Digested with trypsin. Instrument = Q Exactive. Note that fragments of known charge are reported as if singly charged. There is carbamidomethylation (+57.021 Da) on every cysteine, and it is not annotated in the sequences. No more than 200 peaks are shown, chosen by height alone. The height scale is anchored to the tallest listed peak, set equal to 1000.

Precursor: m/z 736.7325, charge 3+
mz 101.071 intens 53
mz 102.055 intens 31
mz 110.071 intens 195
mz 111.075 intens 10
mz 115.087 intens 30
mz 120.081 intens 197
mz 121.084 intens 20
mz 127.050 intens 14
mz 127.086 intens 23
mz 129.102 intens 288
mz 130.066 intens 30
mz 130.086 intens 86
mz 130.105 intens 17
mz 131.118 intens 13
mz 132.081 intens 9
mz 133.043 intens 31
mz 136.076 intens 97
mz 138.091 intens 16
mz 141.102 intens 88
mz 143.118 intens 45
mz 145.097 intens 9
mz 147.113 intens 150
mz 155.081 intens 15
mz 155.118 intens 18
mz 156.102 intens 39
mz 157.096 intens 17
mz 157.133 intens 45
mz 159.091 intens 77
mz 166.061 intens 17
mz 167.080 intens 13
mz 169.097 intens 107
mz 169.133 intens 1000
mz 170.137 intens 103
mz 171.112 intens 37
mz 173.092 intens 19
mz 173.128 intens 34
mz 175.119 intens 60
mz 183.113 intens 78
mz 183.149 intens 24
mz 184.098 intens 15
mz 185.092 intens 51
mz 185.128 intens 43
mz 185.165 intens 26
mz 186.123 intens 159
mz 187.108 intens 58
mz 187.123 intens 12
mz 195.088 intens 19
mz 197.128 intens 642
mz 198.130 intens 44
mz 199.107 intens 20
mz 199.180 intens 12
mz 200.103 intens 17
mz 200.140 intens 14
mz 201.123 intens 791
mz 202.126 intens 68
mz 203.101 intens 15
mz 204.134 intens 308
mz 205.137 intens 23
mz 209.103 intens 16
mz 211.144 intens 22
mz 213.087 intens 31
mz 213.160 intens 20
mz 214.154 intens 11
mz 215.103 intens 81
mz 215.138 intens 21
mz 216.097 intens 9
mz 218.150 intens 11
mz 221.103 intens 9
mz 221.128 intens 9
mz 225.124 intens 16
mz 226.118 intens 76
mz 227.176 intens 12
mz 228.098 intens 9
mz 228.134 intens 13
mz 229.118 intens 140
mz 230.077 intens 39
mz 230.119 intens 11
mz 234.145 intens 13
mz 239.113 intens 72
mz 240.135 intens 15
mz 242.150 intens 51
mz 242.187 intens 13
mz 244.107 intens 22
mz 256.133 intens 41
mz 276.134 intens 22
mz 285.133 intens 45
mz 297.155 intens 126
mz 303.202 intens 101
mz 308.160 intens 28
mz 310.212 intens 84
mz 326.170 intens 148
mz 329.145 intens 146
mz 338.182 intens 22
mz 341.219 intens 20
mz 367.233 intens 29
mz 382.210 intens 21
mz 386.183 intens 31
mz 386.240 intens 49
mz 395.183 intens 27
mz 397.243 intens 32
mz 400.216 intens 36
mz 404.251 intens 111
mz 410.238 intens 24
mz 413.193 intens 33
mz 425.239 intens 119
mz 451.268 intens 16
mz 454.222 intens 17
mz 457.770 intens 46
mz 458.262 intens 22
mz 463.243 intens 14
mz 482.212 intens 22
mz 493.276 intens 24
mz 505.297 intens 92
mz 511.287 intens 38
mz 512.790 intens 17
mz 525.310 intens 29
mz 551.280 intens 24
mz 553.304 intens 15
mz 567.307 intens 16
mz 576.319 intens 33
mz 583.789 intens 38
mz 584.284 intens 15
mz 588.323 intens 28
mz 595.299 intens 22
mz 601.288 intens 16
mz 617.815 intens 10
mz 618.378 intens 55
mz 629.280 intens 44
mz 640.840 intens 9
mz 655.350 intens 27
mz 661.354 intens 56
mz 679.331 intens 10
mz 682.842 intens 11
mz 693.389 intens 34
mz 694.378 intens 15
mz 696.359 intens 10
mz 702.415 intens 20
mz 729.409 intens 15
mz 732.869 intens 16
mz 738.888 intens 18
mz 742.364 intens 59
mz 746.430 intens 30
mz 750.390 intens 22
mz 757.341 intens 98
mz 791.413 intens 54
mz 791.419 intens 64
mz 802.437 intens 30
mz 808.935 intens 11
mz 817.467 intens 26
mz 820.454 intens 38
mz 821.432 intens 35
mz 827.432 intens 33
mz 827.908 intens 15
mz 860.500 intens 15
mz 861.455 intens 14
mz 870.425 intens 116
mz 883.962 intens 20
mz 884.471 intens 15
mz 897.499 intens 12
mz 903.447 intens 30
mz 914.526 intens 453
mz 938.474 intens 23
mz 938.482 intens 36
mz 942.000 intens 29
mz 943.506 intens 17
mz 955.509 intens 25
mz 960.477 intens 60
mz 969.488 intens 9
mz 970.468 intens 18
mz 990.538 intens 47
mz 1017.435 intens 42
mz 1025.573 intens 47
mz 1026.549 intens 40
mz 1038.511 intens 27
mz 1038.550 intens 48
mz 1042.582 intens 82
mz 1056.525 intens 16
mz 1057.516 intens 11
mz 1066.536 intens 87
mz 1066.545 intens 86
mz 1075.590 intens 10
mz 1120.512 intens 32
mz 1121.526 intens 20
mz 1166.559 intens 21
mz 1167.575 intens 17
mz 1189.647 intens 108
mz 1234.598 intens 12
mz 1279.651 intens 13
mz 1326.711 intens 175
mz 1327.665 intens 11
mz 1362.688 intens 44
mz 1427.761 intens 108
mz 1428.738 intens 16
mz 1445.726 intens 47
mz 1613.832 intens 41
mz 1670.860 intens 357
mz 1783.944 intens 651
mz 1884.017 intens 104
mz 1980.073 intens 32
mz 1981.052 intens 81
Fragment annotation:
- 101.071: imm Q
- 110.071: imm H
- 111.075: imm H isotope
- 120.081: imm F
- 121.084: imm F isotope
- 129.102: y1-H2O
- 130.086: y1-NH3
- 130.105: y1-H2O isotope
- 141.102: internal-PA-CO
- 143.118: internal-LG-CO
- 147.113: y1
- 157.096: internal-VG
- 159.091: imm W
- 169.097: internal-PA
- 169.133: internal-PV-CO
- 170.137: internal-PV-CO isotope
- 171.112: internal-LG
- 183.149: internal-LP-CO
- 185.092: internal-TT-H2O
- 185.165: internal-VL-CO
- 186.123: y2-H2O
- 187.108: y2-NH3
- 197.128: internal-PV
- 198.130: internal-PV isotope
- 200.103: internal-AQ
- 201.123: a2
- 202.126: a2 isotope
- 203.101: internal-TT
- 204.134: y2
- 205.137: y2 isotope
- 211.144: internal-LP
- 213.160: internal-VL
- 214.154: internal-QL-CO
- 215.138: internal-LT
- 221.103: internal-TH-H2O
- 226.118: internal-QP
- 229.118: b2
- 230.119: b2 isotope
- 239.113: internal-TH
- 242.150: internal-QL
- 244.107: internal-GW
- 276.134: internal-FQ
- 285.133: internal-HF
- 297.155: internal-QPA
- 303.202: y3
- 308.160: b3-H2O
- 310.212: internal-LPV
- 326.170: b3
- 367.233: internal-PVLG
- 386.183: internal-THF
- 386.240: y4-H2O
- 397.243: a4
- 404.251: y4
- 410.238: internal-PAQL
- 413.193: internal-HFQ
- 425.239: b4
- 457.770: y9++
- 482.212: internal-GWTH
- 505.297: y5
- 511.287: internal-PAQLT
- 512.790: y10-H2O++
- 618.378: y6
- 655.350: y12-NH3++
- 696.359: b12++
- 729.409: y7-NH3
- 746.430: y7
- 817.467: y8
- 827.432: y15-NH3++
- 883.962: y16-NH3++
- 884.471: y16-NH3++ isotope
- 897.499: y9-NH3
- 914.526: y9
- 942.000: y17++
- 990.538: y18++
- 1025.573: y10-NH3
- 1038.550: y19-NH3++
- 1042.582: y10
- 1189.647: y11
- 1326.711: y12
- 1427.761: y13
- 1445.726: b13-NH3
- 1613.832: y14
- 1670.860: y15
- 1783.944: y16
- 1980.073: y18
Best hit: DLPVLGWTHFQPAQLTTVGK, probability 0.99
Elemental formula: C103H158N26O28; Theoretical neutral mass: 2207.1739 Da; Precursor mass error: +0.8 ppm; Cleavages seen: 18 of 19; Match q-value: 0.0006; Source protein: Adenylosuccinate lyase (DASC09_011580, A0AAV5QGE6); Measured neutral mass: 2207.176 Da